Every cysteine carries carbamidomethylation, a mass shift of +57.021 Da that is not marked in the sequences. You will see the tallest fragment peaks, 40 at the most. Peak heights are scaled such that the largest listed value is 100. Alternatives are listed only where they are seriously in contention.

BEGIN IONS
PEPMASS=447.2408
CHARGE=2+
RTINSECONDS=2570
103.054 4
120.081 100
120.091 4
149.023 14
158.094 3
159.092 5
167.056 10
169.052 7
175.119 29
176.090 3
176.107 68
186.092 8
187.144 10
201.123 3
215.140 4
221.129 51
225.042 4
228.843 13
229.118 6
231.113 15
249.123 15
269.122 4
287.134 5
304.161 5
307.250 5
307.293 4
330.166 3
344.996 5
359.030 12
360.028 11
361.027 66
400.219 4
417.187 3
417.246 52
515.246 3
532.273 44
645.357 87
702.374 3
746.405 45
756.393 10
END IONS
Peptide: FTLDLER [almost certain]
Chemical formula: C40H64N10O13
Precursor error: +1.8 ppm
Explained intensity: 65%
Backbone bonds with an ion: 6 of 6
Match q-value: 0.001
Neutral mass: 892.467 Da
Fragment matches: 120.081 is imm F, 158.094 is y_1-NH3, 175.119 is y_1, 187.144 is int TL-CO, 201.123 is int LD-CO, 215.140 is int TL, 221.129 is a_2, 229.118 is int LD, 231.113 is b_2-H2O, 249.123 is b_2, 287.134 is y_2-NH3, 304.161 is y_2, 330.166 is int TLD, 400.219 is y_3-NH3, 417.246 is y_3, 515.246 is y_4-NH3, 532.273 is y_4, 645.357 is y_5, 746.405 is y_6

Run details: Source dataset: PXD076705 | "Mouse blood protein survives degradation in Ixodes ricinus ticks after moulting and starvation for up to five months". In terms of species, the sample is from Ixodes ricinus. Digestion was done with trypsin. Instrument: Q Exactive HF; fragmentation: HCD.